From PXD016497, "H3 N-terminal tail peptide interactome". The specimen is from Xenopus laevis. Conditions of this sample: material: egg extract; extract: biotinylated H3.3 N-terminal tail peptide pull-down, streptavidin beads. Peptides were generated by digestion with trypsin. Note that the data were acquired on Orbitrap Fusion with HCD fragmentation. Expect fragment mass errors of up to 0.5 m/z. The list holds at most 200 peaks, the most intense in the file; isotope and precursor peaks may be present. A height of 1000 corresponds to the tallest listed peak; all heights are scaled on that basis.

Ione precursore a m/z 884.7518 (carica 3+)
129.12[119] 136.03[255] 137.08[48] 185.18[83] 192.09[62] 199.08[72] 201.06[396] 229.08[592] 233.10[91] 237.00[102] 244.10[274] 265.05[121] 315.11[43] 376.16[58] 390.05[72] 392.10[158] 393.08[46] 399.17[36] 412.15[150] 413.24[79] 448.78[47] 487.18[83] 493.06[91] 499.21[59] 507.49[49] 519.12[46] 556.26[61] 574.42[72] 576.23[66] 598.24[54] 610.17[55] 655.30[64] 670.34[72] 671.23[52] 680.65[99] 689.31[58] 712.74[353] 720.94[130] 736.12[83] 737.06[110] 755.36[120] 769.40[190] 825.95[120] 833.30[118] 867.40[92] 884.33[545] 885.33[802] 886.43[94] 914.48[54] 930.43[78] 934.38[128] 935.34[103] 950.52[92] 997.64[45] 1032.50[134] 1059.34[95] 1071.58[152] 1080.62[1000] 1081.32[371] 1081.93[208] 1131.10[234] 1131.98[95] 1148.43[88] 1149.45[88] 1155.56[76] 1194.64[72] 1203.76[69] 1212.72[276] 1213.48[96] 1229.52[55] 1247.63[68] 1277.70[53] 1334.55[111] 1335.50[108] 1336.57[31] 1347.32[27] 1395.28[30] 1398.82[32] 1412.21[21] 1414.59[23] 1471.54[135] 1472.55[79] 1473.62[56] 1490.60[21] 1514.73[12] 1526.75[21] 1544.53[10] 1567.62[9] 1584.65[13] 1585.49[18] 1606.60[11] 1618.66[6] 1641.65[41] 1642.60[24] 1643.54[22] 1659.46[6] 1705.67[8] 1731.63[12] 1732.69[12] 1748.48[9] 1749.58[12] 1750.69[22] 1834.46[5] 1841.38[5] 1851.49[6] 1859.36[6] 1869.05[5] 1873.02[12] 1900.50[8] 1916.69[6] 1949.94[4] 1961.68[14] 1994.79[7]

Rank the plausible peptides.
1) VEYTPYEEGIHSVDVTYNGSPAPK | 0.99

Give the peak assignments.
y_1-H2O+ = 129.12; imm. Y = 136.03; a_2+ = 201.06; b_2+ = 229.08; y_2+ = 244.10; y_3+ = 315.11; b_3+ = 392.10; b_3+ iso1 = 393.08; y_4+ = 412.15; b_4+ = 493.06; y_5+ = 499.21; y_6+ = 556.26; y_7+ = 670.34; y_20+++ = 720.94; y_14++ = 736.12; y_8+ = 833.30; y_9+ = 934.38; y_18++ = 950.52; y_20-H2O++ = 1071.58; y_20++ = 1080.62; y_21++ = 1131.10; y_11+ = 1148.43; y_22++ = 1212.72; y_12-H2O+ = 1229.52; y_12+ = 1247.63; y_13+ = 1334.55; y_13+ iso1 = 1335.50; y_14+ = 1471.54; y_14+ iso1 = 1472.55; y_15+ = 1584.65; y_16+ = 1641.65; y_16+ iso1 = 1642.60

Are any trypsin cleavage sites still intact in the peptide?
No missed cleavages.

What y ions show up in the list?
y2, y3, y4, y5, y6, y7, y8, y9, y11, y12, y13, y14, y15, y16, y18, y20, y21 and y22.

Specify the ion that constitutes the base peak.
The ion at m/z 1080.62 is y_20++, corresponding to the last 20 residues (PYEEGIHSVDVTYNGSPAPK), charge 2+.

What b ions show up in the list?
b2, b3 and b4.